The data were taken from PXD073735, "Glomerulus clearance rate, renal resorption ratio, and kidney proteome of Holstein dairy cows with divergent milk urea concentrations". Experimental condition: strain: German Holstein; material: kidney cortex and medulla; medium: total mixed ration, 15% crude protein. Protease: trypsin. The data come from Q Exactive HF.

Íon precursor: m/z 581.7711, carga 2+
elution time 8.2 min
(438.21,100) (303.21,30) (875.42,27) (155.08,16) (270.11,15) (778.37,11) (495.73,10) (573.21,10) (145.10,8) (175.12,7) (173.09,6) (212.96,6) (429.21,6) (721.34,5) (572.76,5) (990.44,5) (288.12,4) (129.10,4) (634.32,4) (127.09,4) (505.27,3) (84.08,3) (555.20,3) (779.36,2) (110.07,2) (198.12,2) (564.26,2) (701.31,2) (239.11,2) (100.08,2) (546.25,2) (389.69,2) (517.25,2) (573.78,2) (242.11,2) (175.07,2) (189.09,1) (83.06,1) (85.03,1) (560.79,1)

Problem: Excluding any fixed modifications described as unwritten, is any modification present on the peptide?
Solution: The answer is no.

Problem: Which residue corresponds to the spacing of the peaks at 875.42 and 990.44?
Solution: Gap: 115.02 | Match: aspartate (D) | Residue mass: 115.03

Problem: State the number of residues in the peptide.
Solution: 11 amino acid residues.

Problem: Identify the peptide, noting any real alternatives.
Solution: ATDPGSESDKR [very strong]

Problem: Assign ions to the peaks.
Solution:
| m/z | ion |
|---|---|
| 84.08 | immonium K-NH3 |
| 145.10 | a2 |
| 155.08 | b2-H2O |
| 173.09 | b2 |
| 175.12 | y1 |
| 242.11 | internal-PGS |
| 270.11 | b3-H2O |
| 288.12 | b3 |
| 303.21 | y2 |
| 389.69 | y7++ |
| 429.21 | y8-H2O++ |
| 438.21 | y8++ |
| 495.73 | y9++ |
| 505.27 | y4 |
| 546.25 | y10++ |
| 572.76 | precursor-H2O++ |
| 573.21 | internal-PGSESD |
| 634.32 | y5 |
| 721.34 | y6 |
| 778.37 | y7 |
| 875.42 | y8 |
| 990.44 | y9 |